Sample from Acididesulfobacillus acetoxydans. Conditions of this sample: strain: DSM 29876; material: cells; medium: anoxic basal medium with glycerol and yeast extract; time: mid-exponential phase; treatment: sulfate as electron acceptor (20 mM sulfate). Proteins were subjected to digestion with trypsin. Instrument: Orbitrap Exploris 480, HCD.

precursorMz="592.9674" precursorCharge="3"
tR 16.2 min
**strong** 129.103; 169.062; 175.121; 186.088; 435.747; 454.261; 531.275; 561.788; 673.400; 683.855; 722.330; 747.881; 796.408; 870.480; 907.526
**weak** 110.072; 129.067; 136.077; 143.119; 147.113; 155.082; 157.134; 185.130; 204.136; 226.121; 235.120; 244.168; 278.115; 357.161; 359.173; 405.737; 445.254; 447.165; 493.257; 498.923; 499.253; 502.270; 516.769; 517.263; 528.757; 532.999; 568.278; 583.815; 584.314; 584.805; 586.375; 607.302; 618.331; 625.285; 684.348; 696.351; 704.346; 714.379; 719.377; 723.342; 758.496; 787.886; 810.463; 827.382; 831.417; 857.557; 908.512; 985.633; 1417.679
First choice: GQPGAMLHDPEEIARR, 99%
Formula: C74H121N25O24S; Precursor mass error: +3.7 ppm; Intensity explained: 57%; Bond coverage: 9 of 15; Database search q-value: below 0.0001; Organism: Acididesulfobacillus acetoxydans; Measured neutral mass: 1775.880 Da; Residues whose order the peaks leave open: G1-Q2, P10-R15
Annotation: 110.072 [Imm-H], 129.067 [internal GA], 155.082 [internal PG], 157.134 [internal IA-CO], 169.062 [b2-NH3], 175.121 [y1], 185.130 [internal IA], 186.088 [b2], 226.121 [internal QP], 357.161 [internal PGAM], 435.747 [y7²⁺], 493.257 [y8²⁺], 498.923 [y13³⁺], 499.253 [y13³⁺ iso1], 531.275 [y14³⁺], 561.788 [y9²⁺], 607.302 [internal PGAMLH], 618.331 [y10²⁺], 683.855 [y11²⁺], 719.377 [y12²⁺], 747.881 [y13²⁺], 787.886 [y14-NH3²⁺], 796.408 [y14²⁺], 870.480 [y7]